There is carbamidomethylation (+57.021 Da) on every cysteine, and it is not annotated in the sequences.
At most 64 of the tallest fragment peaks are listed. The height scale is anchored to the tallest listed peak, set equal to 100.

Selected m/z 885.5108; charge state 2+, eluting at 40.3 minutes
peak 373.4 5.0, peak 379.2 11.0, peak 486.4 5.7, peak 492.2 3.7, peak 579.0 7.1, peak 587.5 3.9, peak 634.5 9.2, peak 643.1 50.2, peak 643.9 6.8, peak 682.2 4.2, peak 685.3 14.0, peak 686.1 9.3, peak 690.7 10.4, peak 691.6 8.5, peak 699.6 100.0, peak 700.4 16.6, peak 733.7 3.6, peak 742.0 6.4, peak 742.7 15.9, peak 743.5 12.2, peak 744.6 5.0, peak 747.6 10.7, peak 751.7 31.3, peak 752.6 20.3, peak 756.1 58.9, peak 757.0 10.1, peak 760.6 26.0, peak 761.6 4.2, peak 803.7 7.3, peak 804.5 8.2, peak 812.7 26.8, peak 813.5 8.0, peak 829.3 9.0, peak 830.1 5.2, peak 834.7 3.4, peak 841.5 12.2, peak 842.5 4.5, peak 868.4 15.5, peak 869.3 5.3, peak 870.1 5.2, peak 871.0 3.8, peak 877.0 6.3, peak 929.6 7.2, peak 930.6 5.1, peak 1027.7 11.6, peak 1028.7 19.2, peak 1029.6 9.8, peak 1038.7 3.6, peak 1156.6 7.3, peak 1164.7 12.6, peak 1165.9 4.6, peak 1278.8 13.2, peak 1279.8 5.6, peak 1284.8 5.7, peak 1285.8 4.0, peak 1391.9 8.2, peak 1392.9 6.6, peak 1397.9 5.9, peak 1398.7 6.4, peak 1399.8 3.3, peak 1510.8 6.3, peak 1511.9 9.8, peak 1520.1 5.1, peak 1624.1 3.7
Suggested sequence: LHQLNHWVQQLIIK
Posterior probability: 0.99
Mods: none
Chemical formula: C83H132N24O19
Monoisotopic mass: 1769.0101 Da
Intensity explained: 65%
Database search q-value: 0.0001
Protein's organism: Trypanosoma brucei
Measured neutral mass: 1769.007 Da
Residues the ladder does not order: none
Labelled peaks: b11^2 699.6, b12^2 756.1, b10^2 643.1, b13^2 812.7, y12^2 760.6, b8 1028.7, y6 742.7, y10 1278.8, y9 1164.7, b6 743.5, y7 841.5, y8 1027.7, b3 379.2, b8 13C 1029.6, y13^2 829.3, y11 1391.9, b9 1156.6, b7 929.6, y11 13C 1392.9, b11 13C 1398.7, b12 1510.8, b11 1397.9, b10 1284.8, y4 486.4, y10 13C 1279.8, y12 1520.1, b7 13C 930.6, y3 373.4, b6 13C 744.6, y9 13C 1165.9, y7 13C 842.5, b10 13C 1285.8, b13 1624.1, b4 492.2

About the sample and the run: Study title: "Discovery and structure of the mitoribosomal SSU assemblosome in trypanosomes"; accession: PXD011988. Sampled organism(s): Trypanosoma brucei brucei TREU927. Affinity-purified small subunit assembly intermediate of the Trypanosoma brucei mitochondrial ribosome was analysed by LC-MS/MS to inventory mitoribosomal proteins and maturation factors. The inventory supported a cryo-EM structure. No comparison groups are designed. The sample: strain: TREU927; material: affinity-purified mitoribosomal small subunit assembly intermediate. Digestion was done with trypsin. Acquired on LTQ Orbitrap Elite. Fragment tolerance: 0.5 m/z.